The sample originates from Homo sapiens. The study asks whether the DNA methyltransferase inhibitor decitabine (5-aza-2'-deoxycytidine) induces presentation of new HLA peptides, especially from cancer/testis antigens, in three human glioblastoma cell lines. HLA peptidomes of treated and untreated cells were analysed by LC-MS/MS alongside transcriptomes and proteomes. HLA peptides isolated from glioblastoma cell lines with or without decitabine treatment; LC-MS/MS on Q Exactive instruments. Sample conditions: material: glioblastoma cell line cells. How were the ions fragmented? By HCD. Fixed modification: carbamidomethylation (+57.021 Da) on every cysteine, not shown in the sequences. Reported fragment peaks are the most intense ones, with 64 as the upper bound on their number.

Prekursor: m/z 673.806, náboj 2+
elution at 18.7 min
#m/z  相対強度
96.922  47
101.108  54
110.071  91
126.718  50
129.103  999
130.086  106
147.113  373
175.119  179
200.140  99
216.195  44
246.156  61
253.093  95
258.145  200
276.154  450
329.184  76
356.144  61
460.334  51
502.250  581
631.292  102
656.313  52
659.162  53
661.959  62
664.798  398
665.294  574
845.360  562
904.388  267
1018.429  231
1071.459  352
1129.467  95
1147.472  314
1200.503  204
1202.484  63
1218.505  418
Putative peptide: KAENGSEEPEEK
Assignment confidence: 99%
Molecular formula: C54H87N15O25
Explained intensity: 88%
Protein match: Pre-mRNA-processing factor 39 (PRPF39, Q86UA1)
Location: 607-618
Organism: Homo sapiens
Measured neutral mass: 1345.597 Da
Order not fixed by the main ion series: G5-E7, P9-E10
Fragment matches: 129.103 is y1-H2O | 502.250 is y4 | 665.294 is prec-NH3^2 | 845.360 is b8 | 276.154 is y2 | 1218.505 is y11 | 664.798 is prec-H2O^2 | 147.113 is y1 | 1071.459 is b10 | 1147.472 is y10 | 904.388 is y8 | 1018.429 is y9 | 1200.503 is b11 | 258.145 is y2-H2O | 130.086 is y1-NH3 | 631.292 is y5 | 200.140 is b2 | 1129.467 is y10-H2O | 329.184 is b3 | 356.144 is internal EEP | 101.108 is a1